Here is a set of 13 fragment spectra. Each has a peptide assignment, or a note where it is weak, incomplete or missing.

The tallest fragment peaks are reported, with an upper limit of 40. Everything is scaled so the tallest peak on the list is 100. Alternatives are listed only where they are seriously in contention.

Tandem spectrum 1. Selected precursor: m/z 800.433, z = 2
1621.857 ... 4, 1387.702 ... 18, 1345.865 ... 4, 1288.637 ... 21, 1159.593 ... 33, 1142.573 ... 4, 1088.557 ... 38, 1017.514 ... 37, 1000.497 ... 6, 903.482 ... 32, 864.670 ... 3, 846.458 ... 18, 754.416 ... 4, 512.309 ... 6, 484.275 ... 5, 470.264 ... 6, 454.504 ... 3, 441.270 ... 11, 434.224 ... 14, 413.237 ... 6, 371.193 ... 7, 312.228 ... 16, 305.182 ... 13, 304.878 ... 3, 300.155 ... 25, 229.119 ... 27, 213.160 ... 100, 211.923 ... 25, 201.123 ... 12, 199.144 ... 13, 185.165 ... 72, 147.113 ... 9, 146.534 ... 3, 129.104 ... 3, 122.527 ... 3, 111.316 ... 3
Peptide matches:
1) IVVEAANGPTTLEGTK, probability 0.99
Formula: C69H118N18O25; Monoisotopic mass: 1598.8516 Da
Explained peaks: 147.11 -> y1, 185.17 -> a2, 199.14 -> int VV, 201.12 -> int VE-CO, 213.16 -> b2, 229.12 -> int VE, 300.16 -> int VEA, 305.18 -> y3, 312.23 -> b3, 371.19 -> int VEAA, 413.24 -> int PTTL, 434.22 -> y4, 441.27 -> b4, 512.31 -> b5, 754.42 -> b8, 846.46 -> y8, 903.48 -> y9, 1000.50 -> y10-NH3, 1017.51 -> y10, 1088.56 -> y11, 1142.57 -> y12-NH3, 1159.59 -> y12, 1288.64 -> y13, 1387.70 -> y14

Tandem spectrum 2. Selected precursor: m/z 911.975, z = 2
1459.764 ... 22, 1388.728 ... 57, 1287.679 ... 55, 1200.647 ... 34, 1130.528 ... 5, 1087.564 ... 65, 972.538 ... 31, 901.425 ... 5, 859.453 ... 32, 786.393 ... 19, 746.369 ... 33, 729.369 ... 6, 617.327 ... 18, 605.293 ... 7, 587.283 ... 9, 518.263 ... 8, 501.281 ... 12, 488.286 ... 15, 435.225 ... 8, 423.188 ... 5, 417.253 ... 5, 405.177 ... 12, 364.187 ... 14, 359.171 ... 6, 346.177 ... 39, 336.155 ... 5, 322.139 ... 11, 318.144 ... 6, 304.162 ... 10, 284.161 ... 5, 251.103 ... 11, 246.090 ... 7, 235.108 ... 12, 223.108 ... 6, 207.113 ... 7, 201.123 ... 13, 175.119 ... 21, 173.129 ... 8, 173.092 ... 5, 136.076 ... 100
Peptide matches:
1) LSYATSLDLLEEAIER, probability 0.99
Formula: C80H131N19O29; Monoisotopic mass: 1821.9360 Da
Explained peaks: 136.08 -> immonium Y, 173.09 -> int AT, 173.13 -> a2, 175.12 -> y1, 201.12 -> b2, 207.11 -> int YA-CO, 223.11 -> int SY-CO, 235.11 -> int YA, 251.10 -> int SY, 304.16 -> y2, 318.14 -> int YAT-H2O, 322.14 -> int SYA, 336.16 -> int YAT, 346.18 -> b3-H2O, 364.19 -> b3, 423.19 -> int SYAT, 435.23 -> b4, 488.29 -> y4, 518.26 -> b5-H2O, 605.29 -> b6-H2O, 617.33 -> y5, 746.37 -> y6, 859.45 -> y7, 972.54 -> y8, 1087.56 -> y9, 1200.65 -> y10, 1287.68 -> y11, 1388.73 -> y12, 1459.76 -> y13

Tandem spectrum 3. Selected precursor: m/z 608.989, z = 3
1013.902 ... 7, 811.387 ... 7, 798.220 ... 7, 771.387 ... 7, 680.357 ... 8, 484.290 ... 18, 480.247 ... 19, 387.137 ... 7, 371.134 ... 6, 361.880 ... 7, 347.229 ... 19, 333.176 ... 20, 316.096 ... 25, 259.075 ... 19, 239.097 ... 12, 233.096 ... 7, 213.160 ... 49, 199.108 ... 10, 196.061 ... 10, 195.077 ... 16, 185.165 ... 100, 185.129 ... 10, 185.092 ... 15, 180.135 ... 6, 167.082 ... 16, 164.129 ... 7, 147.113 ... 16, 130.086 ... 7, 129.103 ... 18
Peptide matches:
1) VLASPEEQM[Oxidation]NLIHSLK, probability 0.90
Formula: C79H133N21O26S; Monoisotopic mass: 1823.9451 Da
Explained peaks: 129.10 -> y1-H2O, 130.09 -> y1-NH3, 147.11 -> y1, 167.08 -> int SP-H2O, 185.09 -> int SP, 185.13 -> int LA, 185.17 -> a2, 213.16 -> b2, 347.23 -> y3, 484.29 -> y4, 771.39 -> y13++

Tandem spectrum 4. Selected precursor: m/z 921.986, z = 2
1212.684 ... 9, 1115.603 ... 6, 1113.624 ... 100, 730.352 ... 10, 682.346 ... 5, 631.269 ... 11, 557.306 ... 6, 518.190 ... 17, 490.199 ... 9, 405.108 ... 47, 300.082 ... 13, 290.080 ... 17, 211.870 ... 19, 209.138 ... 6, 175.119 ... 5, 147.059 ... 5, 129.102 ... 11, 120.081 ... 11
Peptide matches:
1) DC[+71.0371]DILVPAAISNQITAK, probability 0.90
Explained peaks: 129.10 -> y1-H2O, 290.08 -> b2, 405.11 -> b3, 490.20 -> a4, 518.19 -> b4, 557.31 -> y11++, 631.27 -> b5, 730.35 -> b6, 1113.62 -> y11, 1212.68 -> y12

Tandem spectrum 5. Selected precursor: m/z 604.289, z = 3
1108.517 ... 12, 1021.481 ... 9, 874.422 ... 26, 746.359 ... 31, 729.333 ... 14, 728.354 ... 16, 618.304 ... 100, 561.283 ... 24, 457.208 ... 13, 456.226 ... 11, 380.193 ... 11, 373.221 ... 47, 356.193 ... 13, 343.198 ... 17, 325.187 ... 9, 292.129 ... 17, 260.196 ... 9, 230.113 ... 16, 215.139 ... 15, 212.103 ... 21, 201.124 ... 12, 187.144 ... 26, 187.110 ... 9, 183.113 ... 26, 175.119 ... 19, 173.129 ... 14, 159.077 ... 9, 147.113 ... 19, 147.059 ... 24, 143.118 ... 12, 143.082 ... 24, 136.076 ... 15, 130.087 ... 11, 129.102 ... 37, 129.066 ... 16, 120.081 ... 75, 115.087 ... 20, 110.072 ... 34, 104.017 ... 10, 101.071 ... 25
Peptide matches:
1) AASLSVC[+71.0371]SFGAQGGMPTR, probability 0.90
Explained peaks: 101.07 -> immonium Q, 115.09 -> a2, 120.08 -> immonium F, 129.07 -> int GA, 143.08 -> b2, 159.08 -> int AS, 173.13 -> int SL-CO, 175.12 -> y1, 183.11 -> int SL-H2O, 187.11 -> y3++, 201.12 -> int SL, 212.10 -> b3-H2O, 230.11 -> b3, 292.13 -> int SFG, 325.19 -> b4-H2O, 343.20 -> b4, 356.19 -> y3-NH3, 373.22 -> y3, 561.28 -> y5, 618.30 -> y6, 728.35 -> y7-H2O, 729.33 -> y7-NH3, 746.36 -> y7, 874.42 -> y9, 1021.48 -> y10, 1108.52 -> y11

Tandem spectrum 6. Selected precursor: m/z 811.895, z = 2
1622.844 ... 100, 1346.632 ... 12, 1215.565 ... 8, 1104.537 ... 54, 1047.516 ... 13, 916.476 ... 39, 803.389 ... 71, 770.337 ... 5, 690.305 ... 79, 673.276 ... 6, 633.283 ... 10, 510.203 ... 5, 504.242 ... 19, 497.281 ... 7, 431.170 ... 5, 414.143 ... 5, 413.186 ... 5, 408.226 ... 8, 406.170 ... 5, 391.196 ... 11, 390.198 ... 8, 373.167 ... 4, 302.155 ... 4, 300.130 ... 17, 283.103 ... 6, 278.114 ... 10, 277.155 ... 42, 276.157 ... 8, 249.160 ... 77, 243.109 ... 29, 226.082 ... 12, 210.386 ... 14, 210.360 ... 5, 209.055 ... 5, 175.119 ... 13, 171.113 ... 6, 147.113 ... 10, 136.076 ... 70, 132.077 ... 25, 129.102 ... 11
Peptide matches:
1) LYNQGMILGENNEK, probability 0.99
Formula: C69H111N19O24S; Monoisotopic mass: 1621.7770 Da
Explained peaks: 129.10 -> y1-H2O, 136.08 -> immonium Y, 147.11 -> y1, 171.11 -> int LG, 243.11 -> int NQ, 249.16 -> a2, 276.16 -> y2, 277.16 -> b2, 278.11 -> int YN, 300.13 -> int NQG, 302.16 -> int GMI, 373.17 -> y3-NH3, 390.20 -> y3, 391.20 -> b3, 406.17 -> int YNQ, 431.17 -> int NQGM, 504.24 -> y4, 633.28 -> y5, 673.28 -> y6-NH3, 690.31 -> y6, 803.39 -> y7, 916.48 -> y8, 1047.52 -> y9, 1104.54 -> y10, 1346.63 -> y12

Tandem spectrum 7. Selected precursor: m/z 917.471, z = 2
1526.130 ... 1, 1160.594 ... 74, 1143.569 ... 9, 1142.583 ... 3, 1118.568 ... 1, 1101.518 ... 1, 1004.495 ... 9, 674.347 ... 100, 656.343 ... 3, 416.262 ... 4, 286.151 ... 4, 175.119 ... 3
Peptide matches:
1) RYELFAHSGVRDIDR, probability 0.60
Explained peaks: 175.12 -> y1, 656.34 -> y5-H2O, 674.35 -> y5, 1004.50 -> b8, 1142.58 -> b10-H2O, 1143.57 -> b10-NH3, 1160.59 -> b10

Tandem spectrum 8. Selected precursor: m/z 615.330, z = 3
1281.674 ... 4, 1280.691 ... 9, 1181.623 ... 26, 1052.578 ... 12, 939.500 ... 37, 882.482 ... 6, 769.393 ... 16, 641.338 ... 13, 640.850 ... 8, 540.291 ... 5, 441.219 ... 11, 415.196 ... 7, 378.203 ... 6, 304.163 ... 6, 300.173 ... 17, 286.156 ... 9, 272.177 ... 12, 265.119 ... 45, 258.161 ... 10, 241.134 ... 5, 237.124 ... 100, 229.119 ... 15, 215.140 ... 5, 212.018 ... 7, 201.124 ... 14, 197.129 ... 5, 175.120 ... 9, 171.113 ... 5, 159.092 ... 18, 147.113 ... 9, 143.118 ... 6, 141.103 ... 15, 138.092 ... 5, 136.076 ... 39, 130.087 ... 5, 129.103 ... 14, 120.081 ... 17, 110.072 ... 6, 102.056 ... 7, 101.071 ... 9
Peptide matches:
1) TYLWVELGLQTVHER, probability 0.99
Formula: C85H130N22O24; Monoisotopic mass: 1842.9628 Da
Explained peaks: 101.07 -> immonium Q, 102.06 -> immonium E, 110.07 -> immonium H, 136.08 -> immonium Y, 143.12 -> int LG-CO, 159.09 -> immonium W, 171.11 -> int LG, 175.12 -> y1, 201.12 -> int TV, 229.12 -> int VE, 237.12 -> a2, 265.12 -> b2, 272.18 -> int LW-CO, 286.16 -> y2-H2O, 300.17 -> int LW, 304.16 -> y2, 378.20 -> b3, 415.20 -> int WVE, 441.22 -> y3, 540.29 -> y4, 640.85 -> y11++, 641.34 -> y5, 769.39 -> y6, 882.48 -> y7, 939.50 -> y8, 1052.58 -> y9, 1181.62 -> y10, 1280.69 -> y11

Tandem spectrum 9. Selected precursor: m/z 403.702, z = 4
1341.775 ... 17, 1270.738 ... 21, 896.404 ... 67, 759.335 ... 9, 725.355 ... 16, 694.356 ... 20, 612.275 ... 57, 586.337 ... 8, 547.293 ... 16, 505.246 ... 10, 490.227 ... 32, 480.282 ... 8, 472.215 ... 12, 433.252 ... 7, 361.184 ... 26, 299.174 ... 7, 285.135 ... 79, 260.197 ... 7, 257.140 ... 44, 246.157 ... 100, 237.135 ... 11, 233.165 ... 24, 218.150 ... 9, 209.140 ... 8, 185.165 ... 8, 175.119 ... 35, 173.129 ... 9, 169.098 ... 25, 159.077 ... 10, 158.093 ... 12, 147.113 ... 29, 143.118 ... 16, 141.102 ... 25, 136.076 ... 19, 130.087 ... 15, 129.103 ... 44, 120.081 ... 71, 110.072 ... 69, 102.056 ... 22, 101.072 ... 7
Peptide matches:
1) HFPNREDLLEDAR, probability 0.99
Formula: C69H106N22O23; Monoisotopic mass: 1610.7801 Da
Explained peaks: 102.06 -> immonium E, 110.07 -> immonium H, 120.08 -> immonium F, 158.09 -> y1-NH3, 175.12 -> y1, 246.16 -> y2, 257.14 -> a2, 285.14 -> b2, 361.18 -> y3, 472.22 -> y4-H2O, 490.23 -> y4, 505.25 -> b8++, 612.28 -> int PNRED, 725.36 -> int PNREDL, 896.40 -> b7

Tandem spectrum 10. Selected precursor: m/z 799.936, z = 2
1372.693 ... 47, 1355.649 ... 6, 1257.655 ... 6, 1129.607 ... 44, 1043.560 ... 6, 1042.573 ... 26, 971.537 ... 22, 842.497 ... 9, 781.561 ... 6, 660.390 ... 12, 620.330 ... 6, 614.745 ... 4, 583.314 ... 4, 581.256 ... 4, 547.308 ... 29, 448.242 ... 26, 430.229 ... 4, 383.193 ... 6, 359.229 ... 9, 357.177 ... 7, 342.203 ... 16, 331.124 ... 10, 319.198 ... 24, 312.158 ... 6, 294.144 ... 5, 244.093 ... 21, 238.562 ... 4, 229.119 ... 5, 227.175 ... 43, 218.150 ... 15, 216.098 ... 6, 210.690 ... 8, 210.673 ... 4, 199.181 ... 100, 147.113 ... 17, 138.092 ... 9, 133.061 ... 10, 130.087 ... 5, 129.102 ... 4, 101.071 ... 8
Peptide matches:
1) LIMTKEKLNSFM[Oxidation]K, probability 0.85
2) LIM[Oxidation]TKEKLNSFMK, probability 0.05
Formula: C71H123N17O20S2; Monoisotopic mass: 1597.8572 Da
Explained peaks under the best match: 129.10 -> y1-H2O, 130.09 -> y1-NH3, 147.11 -> y1, 199.18 -> a2, 227.18 -> b2, 294.14 -> y2, 1355.65 -> y11-NH3, 1372.69 -> y11

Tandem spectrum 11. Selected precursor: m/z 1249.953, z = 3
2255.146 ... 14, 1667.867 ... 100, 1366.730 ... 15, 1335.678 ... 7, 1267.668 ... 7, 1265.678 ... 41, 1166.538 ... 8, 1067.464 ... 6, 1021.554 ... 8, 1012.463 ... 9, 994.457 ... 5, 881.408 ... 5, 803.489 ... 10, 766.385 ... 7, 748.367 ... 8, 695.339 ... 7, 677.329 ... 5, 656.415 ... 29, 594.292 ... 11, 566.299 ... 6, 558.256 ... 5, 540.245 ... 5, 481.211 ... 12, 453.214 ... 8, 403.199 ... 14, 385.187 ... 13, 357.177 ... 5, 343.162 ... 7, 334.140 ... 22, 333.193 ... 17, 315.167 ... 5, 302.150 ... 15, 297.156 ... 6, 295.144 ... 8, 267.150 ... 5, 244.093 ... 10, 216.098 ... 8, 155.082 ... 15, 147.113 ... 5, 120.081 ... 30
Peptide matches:
1) ADFFLTADGEVLINEVNTMPGFTPFSMFPLLWK, probability 0.99
Formula: C178H259N37O48S2; Monoisotopic mass: 3746.8405 Da
Explained peaks: 120.08 -> immonium F, 147.11 -> y1, 155.08 -> int PG, 216.10 -> int NT, 244.09 -> int NE, 267.15 -> int FF-CO, 295.14 -> int FF, 297.16 -> int VNT-H2O, 302.15 -> int PGF, 315.17 -> int VNT, 333.19 -> y2, 334.14 -> b3, 343.16 -> int NEV, 357.18 -> int INE, 403.20 -> int PGFT, 453.21 -> a4, 481.21 -> b4, 566.30 -> a5, 594.29 -> b5, 656.42 -> y5, 677.33 -> b6-H2O, 695.34 -> b6, 748.37 -> b7-H2O, 766.39 -> b7, 803.49 -> y6, 881.41 -> b8, 1021.55 -> y8, 1067.46 -> b10, 1166.54 -> b11, 1265.68 -> y10, 1366.73 -> y11, 1667.87 -> y14

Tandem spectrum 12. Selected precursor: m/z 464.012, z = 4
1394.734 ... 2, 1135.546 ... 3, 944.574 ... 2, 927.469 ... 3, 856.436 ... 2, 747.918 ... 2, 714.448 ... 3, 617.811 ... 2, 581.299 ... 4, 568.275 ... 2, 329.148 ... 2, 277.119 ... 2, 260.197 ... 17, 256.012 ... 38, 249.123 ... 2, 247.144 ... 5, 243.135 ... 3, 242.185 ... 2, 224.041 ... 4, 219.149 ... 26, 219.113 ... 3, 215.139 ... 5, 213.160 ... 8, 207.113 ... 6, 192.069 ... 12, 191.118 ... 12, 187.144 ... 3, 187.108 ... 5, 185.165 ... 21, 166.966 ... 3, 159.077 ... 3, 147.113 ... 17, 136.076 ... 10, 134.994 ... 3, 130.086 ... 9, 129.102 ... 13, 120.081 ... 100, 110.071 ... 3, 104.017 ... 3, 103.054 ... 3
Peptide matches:
1) FVLVLVRGDHEVNDIK, probability 0.90
Formula: C84H137N23O24; Monoisotopic mass: 1852.0207 Da
Explained peaks: 110.07 -> immonium H, 120.08 -> immonium F, 129.10 -> y1-H2O, 130.09 -> y1-NH3, 147.11 -> y1, 185.17 -> int VL-CO, 213.16 -> int VL, 219.15 -> a2, 242.19 -> y2-H2O, 247.14 -> b2, 260.20 -> y2, 329.15 -> int VND, 1394.73 -> y12

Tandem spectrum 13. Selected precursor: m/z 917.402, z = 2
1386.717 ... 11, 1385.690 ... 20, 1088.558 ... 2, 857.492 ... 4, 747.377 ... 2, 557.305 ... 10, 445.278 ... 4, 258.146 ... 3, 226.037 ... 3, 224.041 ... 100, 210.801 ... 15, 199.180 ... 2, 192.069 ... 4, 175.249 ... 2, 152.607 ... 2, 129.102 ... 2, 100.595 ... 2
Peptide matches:
1) [Acetyl]-M[Oxidation]NM[Oxidation]DFNLFMNDIVR, probability 0.55
Explained peaks: 747.38 -> y6

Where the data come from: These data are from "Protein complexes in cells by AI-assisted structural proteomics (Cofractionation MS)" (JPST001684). Organism of origin: Bacillus subtilis subsp. subtilis str. 168. Proteins were subjected to digestion with trypsin. The mass spectrometer was Q Exactive.